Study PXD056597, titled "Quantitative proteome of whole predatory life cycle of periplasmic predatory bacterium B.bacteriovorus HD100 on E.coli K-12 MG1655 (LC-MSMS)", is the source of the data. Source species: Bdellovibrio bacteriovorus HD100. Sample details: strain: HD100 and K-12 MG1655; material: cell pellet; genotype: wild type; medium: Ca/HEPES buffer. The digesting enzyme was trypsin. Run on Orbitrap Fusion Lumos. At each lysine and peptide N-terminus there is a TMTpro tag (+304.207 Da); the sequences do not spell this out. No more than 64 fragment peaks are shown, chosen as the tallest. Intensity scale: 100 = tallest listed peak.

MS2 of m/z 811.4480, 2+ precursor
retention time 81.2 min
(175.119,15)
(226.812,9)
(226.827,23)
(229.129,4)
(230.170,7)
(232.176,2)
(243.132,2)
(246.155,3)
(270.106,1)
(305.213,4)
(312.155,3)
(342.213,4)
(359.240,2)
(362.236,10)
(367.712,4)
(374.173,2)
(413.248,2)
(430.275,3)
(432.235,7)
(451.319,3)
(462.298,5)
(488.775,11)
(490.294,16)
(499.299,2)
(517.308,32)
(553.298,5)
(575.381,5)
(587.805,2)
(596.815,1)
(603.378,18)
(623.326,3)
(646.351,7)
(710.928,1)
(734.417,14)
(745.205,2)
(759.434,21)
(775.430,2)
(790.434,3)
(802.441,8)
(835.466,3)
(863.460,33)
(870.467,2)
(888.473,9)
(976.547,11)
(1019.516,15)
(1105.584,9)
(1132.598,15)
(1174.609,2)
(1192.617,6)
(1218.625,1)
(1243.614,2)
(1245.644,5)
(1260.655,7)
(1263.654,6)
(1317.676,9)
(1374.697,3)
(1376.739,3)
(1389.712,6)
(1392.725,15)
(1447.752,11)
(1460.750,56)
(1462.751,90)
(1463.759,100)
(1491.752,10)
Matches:
1. GQLMEIESALAR [99%]
Mods: only the fixed ones; Formula: C63[13C]7H121N17[15N]2O22S; Matched intensity: 44%; Bonds covered: 11 of 11; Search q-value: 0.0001; Neutral mass: 1620.881 Da
Matched peaks:
y1 +R	175.119
y2 +A	246.155
y3 +L	359.240
y4 +A	430.275
y5 +S	517.308
y6 +E	646.351
y7 +I	759.434
y8 +E	888.473
y9 +M	1019.516
y10 +L	1132.598
y11 +Q	1260.655
b1 +G	362.236
b2 +Q	490.294
b3 +L	603.378
b4 +M	734.417
b5 +E	863.460
b6 +I	976.547
b7 +E	1105.584
b8 +S	1192.617
b9 +A	1263.654
b10 +L	1376.739
y2-NH3	229.129
y3-NH3	342.213
y4-NH3	413.248
y5-H2O	499.299
y8-H2O	870.467
b8-H2O	1174.609
b9-H2O	1245.644
a2	462.298
a3	575.381
a5	835.466
precursor-H2O^2	802.441
internal-EI	243.132
internal-LME	374.173
whole tag	305.213